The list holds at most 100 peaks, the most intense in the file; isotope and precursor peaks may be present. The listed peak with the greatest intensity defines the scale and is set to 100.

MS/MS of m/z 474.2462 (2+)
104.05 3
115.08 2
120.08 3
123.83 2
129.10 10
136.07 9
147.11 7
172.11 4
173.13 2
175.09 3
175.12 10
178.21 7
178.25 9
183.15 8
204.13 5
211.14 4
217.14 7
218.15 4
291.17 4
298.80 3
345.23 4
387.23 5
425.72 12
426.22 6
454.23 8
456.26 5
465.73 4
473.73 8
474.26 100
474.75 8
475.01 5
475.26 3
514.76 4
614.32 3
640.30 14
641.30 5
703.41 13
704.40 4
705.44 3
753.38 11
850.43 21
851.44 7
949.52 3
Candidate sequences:
- PPLADYSGK	near certain, 99%
Modified residues: none; Calculated monoisotopic mass: 946.4760 Da; Share of listed intensity explained: 34%; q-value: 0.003; From protein: Uncharacterized protein (I4F81_009611, A0ACC3CBD7); Location: 115-123; Termini: one end was not made by the enzyme; Residues whose order the peaks leave open: A4-D5
Peak identities: y1 at 147.11, y2 at 204.13, y3 at 291.17, y4 at 454.23, y6 at 640.30, y7 at 753.38, y8 at 850.43, y8++ at 425.72, y1-H2O at 129.10, p-NH3++ at 465.73, immonium Y at 136.07, y8++ M+1 at 426.22, y6 M+1 at 641.30, y8 M+1 at 851.44

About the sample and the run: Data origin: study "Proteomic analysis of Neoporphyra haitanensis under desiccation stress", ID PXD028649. Sampled organism(s): Pyropia haitanensis. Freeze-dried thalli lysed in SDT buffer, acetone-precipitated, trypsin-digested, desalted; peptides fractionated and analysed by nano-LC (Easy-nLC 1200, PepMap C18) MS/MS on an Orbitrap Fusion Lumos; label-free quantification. Peptides were produced with trypsin as the protease. Instrument used: Orbitrap Fusion Lumos. Fragmentation used: HCD.